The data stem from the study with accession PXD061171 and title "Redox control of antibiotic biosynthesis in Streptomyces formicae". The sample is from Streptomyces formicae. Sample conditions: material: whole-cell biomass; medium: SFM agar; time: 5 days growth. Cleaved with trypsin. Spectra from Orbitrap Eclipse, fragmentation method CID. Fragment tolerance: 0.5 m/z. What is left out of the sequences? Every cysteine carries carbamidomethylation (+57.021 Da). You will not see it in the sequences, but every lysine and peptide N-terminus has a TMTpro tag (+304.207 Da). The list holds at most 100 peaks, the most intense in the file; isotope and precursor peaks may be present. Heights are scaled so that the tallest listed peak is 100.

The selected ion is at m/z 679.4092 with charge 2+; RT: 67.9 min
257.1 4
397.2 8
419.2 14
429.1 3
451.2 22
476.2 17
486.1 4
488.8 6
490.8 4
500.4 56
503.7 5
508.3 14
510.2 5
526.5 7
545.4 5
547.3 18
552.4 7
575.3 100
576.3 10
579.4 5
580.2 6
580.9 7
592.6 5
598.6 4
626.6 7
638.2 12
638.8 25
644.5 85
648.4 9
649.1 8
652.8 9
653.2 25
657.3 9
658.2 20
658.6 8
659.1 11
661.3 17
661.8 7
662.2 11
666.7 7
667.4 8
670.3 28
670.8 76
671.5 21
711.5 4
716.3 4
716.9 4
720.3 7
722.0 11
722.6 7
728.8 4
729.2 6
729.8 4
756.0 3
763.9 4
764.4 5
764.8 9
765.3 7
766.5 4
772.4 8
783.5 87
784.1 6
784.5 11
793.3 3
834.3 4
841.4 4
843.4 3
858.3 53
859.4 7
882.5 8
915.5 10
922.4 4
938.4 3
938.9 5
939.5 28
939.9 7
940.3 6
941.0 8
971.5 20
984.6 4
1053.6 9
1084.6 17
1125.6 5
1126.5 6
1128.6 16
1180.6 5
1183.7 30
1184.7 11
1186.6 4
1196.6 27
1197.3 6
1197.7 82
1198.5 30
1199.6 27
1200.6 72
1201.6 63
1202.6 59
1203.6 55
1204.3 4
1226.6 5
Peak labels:
257.1	y2-NH3
419.2	b1
476.2	b2
500.4	y4
547.3	a3
575.3	b3
576.3	b3 isotope
670.8	precursor-H2O++
783.5	y7
841.4	b6-NH3
858.3	b6
859.4	b6 isotope
882.5	y8
939.5	y9
971.5	b7
1084.6	b8
1183.7	b9
1184.7	b9 isotope
Possible peptides:
1. NGVPGELLVR (high)
Modified residues: only the fixed ones
Theoretical neutral mass: 1356.8050 Da
Error: -0.8 ppm
Matched intensity: 34%
Bonds covered: 7 of 9
Protein match: Pyridoxamine 5'-phosphate oxidase N-terminal domain-containing protein (KY5_0535, A0A291Q203)
Observed mass: 1356.804 Da